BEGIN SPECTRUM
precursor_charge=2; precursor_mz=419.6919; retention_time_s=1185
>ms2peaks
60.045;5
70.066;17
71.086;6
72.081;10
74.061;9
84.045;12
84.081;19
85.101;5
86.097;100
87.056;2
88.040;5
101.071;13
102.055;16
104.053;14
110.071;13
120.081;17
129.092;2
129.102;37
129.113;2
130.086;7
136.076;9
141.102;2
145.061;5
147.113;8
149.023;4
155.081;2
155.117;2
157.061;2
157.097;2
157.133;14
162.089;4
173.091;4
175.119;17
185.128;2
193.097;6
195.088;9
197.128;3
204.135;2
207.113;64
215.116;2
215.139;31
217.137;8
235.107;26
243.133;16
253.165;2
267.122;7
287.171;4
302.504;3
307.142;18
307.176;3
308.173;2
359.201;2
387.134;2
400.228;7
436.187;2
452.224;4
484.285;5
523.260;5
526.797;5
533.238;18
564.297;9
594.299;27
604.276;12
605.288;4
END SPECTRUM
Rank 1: SFAPEC(+57.02)K
Match confidence: very high, 99%
PTMs: carbamidomethylation on C6; Theoretical neutral mass: 837.3691 Da; Error: +0.2 ppm; Intensity explained: 41%; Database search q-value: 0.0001; Species: Nasonia vitripennis; Precursor neutral mass: 837.369 Da
Marked peaks:
  60.045 a1
  70.066 immonium P
  84.045 immonium E-H2O
  84.081 immonium K-NH3
  102.055 immonium E
  120.081 immonium F
  129.102 y1-H2O
  130.086 y1-NH3
  147.113 y1
  207.113 a2
  235.107 b2
  267.122 y4^2+
  307.142 y2
  387.134 int. PEC(+57.02)
  436.187 y3
  533.238 y4
  604.276 y5

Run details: The material is from Nasonia vitripennis. Peptides were produced with trypsin as the protease. Measurements were performed with Q Exactive HF as the instrument.